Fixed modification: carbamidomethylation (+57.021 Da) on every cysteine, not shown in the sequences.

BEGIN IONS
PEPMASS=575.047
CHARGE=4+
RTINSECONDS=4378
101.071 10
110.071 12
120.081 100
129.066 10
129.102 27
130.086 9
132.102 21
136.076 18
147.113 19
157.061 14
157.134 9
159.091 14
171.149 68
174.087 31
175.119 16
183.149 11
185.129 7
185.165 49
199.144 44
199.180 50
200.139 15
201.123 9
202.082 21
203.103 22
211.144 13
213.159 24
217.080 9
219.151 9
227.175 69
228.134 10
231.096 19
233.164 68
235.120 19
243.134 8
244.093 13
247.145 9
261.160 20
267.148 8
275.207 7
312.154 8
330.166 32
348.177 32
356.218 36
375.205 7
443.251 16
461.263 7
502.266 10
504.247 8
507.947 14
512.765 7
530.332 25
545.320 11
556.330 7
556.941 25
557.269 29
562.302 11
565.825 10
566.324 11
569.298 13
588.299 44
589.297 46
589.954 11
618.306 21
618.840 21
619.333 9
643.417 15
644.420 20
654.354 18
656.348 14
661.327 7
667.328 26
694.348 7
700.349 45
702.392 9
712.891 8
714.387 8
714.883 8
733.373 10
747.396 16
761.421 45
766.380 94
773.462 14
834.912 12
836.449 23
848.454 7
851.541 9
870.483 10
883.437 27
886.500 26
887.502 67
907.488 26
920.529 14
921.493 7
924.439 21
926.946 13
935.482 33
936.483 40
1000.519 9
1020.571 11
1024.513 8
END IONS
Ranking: {"VVVFSPHPDDDVISMGGTIRR": 0.90}
Elemental formula: C100H161N29O31S; Theoretical neutral mass: 2296.1634 Da; Share of listed intensity explained: 27%; Backbone bonds with an ion: 9 of 20; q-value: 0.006; Precursor neutral mass: 2296.159 Da; Order not fixed by the main ion series: P8-D11, V12-R20
Peaks accounted for: 110.071: H immonium; 120.081: F immonium; 171.149: a2; 175.119: y1; 199.144: b2; 545.320: y10^2; 556.941: y15^3; 589.297: y16^3; 618.306: y17^3; 667.328: y18^3; 700.349: y19^3; 733.373: y20^3; 766.380: y14^2; 834.912: y15^2; 883.437: y16^2; 926.946: y17^2
Likely co-fragmented peptide: FLNEIGGGIVK, charge 2, m/z 573.83; its peaks: 147.113: y1; 261.160: b2; 375.205: b3; 504.247: b4; 530.332: y6; 643.417: y7; 886.500: y9

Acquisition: The digest was prepared with trypsin. Instrument used: Orbitrap Exploris 480. Fragmentation used: HCD.